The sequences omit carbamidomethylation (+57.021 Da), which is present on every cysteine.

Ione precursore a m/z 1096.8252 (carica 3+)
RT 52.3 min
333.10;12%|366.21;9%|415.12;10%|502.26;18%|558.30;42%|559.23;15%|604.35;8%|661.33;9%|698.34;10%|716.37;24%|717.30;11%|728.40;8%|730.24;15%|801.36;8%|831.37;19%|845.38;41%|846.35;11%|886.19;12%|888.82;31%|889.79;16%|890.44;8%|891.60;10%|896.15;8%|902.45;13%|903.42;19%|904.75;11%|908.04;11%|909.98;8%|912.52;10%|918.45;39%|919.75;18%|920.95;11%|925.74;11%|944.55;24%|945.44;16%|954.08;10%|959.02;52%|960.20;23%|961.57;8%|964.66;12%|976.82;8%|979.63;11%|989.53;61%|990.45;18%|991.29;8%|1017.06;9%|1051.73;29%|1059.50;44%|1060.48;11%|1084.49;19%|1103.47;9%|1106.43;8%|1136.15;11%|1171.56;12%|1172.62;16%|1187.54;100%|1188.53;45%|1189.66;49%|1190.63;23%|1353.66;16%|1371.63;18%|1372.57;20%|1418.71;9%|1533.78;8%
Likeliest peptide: REESPMDVDQPSPSAQDTQSIASDGTPQGEK with an M+1 precursor (good)
Molecular formula: C132H211N39O57S
Calculated mass: 3286.4532 Da
Explained intensity: 67%
Residues the ladder does not order: R1-E3, P5-M6, P11-S12, P13-Q16, T18-Q19, S20-I21, S23-D24, G25-T26, P27-Q28, G29-K31
Peak labels:
333.10;12% <y3>|366.21;9% <?>|415.12;10% <b3>|502.26;18% <b4>|558.30;42% <y5>|559.23;15% <y5 isotope>|604.35;8% <?>|661.33;9% <?>|698.34;10% <y7-H2O>|716.37;24% <y7>|717.30;11% <y7 isotope>|728.40;8% <?>|730.24;15% <b6>|801.36;8% <?>|831.37;19% <y8 or y16++>|845.38;41% <b7>|846.35;11% <b7 isotope>|886.19;12% <?>|888.82;31% <?>|889.79;16% <?>|890.44;8% <?>|891.60;10% <?>|896.15;8% <?>|902.45;13% <?>|903.42;19% <?>|904.75;11% <?>|908.04;11% <?>|909.98;8% <?>|912.52;10% <?>|918.45;39% <y9>|919.75;18% <?>|920.95;11% <?>|925.74;11% <?>|944.55;24% <b8>|945.44;16% <b8 isotope>|954.08;10% <?>|959.02;52% <y19++>|960.20;23% <?>|961.57;8% <?>|964.66;12% <?>|976.82;8% <?>|979.63;11% <?>|989.53;61% <y10>|990.45;18% <y10 isotope>|991.29;8% <?>|1017.06;9% <?>|1051.73;29% <?>|1059.50;44% <b9>|1060.48;11% <b9 isotope>|1084.49;19% <b20-H2O++ or y11-H2O>|1103.47;9% <?>|1106.43;8% <?>|1136.15;11% <?>|1171.56;12% <y12-H2O>|1172.62;16% <y23++ or y12-NH3>|1187.54;100% <b10>|1188.53;45% <b10 isotope>|1189.66;49% <y12>|1190.63;23% <y12 isotope>|1353.66;16% <b12-H2O>|1371.63;18% <b12>|1372.57;20% <?>|1418.71;9% <y14>|1533.78;8% <y15>

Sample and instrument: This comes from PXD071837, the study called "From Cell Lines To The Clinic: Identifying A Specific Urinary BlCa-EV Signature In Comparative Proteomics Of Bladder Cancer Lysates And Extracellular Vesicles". The sample originates from Homo sapiens. The proteins were cleaved with trypsin. The spectra come from Orbitrap Eclipse, and fragmentation was by HCD. MS2 resolution: low (0.5 m/z tolerance).